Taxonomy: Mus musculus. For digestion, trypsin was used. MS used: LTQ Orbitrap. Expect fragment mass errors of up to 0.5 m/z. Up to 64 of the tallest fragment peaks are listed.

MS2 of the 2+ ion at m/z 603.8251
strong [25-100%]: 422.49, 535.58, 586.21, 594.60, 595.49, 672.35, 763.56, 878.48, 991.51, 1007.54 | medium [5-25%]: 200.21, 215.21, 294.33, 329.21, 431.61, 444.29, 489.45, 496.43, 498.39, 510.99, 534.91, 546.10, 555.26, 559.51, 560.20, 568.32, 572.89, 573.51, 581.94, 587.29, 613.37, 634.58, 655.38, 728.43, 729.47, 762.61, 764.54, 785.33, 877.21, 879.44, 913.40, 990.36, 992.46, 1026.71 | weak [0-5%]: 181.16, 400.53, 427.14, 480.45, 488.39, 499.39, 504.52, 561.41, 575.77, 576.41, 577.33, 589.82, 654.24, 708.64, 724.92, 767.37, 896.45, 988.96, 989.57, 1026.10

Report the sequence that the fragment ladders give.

A precursor at m/z 603.8251 with charge 2+ means a neutral mass of 1205.636 Da.

With water plus a proton (19.018) as the starting point, the y ladder from the C-terminus reads:
y ion 181.16: +162.14 = a gap of unknown composition
y ion 294.33: +113.17 = L/I
y ion 422.49: +128.16 = K/Q
y ion 535.58: +113.09 = L/I
y ion 634.58: +99.00 = V
y ion 763.56: +128.98 = E
y ion 878.48: +114.92 = D
y ion 1007.54: +129.06 = E
Step from the final y ion to the whole peptide (MH+): 199.10 = a gap that could be A + K/Q

Beginning at a proton (1.007), read the b ions from the N-terminus:
b2 200.21: +199.20 = a gap that could be A + K/Q
b3 329.21: +129.00 = E
b4 444.29: +115.08 = D
b6 672.35: +228.06 = a gap that could be D + L/I, or E + V, or M + P, or N + N
b7 785.33: +112.98 = L/I
b8 913.40: +128.07 = K/Q
b9 1026.71: +113.31 = L/I
From the final b ion to the full peptide (MH+, water subtracted): 161.92 = a gap of unknown composition

Putting the steps together: (199.20 Da)EDEVL(K/Q)L(162.14 Da). This is not a full sequence. L stands for leucine or isoleucine, which have the same mass.

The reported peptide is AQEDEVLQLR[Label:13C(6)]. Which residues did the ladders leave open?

199.20 = AQ (calculated 199.096)
162.14 = R[Label:13C(6)] (calculated 162.121)
Its calculated mass is 1205.635 Da, and the precursor gives 1205.636.

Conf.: almost certain
Fragment annotation: 181.16: y1 | 200.21: b2 | 294.33: y2 | 329.21: b3 | 422.49: y3 | 427.14: b4-NH3 | 444.29: b4 | 504.52: y8++ | 535.58: y4 | 555.26: b5-H2O | 594.60: parent-H2O++ | 634.58: y5 | 654.24: b6-H2O | 655.38: b6-NH3 | 672.35: b6 | 763.56: y6 | 764.54: y6 isotope | 767.37: b7-H2O | 785.33: b7 | 878.48: y7 | 879.44: y7 isotope | 896.45: b8-NH3 | 913.40: b8 | 989.57: y8-H2O | 1007.54: y8 | 1026.71: b9